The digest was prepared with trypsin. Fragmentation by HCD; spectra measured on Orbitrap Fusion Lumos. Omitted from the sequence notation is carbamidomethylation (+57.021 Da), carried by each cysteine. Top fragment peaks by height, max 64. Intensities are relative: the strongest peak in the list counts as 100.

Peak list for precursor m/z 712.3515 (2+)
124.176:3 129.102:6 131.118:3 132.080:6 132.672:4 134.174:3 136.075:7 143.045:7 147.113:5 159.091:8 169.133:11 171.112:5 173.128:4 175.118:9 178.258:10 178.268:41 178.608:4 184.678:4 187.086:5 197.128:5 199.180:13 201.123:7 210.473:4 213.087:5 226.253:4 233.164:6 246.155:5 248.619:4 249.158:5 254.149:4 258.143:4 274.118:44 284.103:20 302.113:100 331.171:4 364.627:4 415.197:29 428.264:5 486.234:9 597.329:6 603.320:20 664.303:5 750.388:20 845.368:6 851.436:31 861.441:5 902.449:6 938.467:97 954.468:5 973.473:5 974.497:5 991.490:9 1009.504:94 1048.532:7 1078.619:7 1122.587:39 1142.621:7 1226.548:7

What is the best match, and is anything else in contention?
DWLASTFTQQAR, 99%

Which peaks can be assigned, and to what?
imm W 159.091, y1 175.118, y2 246.155, a2 274.118, b2-H2O 284.103, b2 302.113, b3 415.197, b4 486.234, y5 603.320, y6 750.388, y7 851.436, y8 938.467, y9-H2O 991.490, y9 1009.504, y10 1122.587

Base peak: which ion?
m/z 302.113 is assigned as b2, that is, the first 2 residues (DW), charge 1+.

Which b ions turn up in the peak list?
b2, b3 and b4.

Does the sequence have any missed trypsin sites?
None.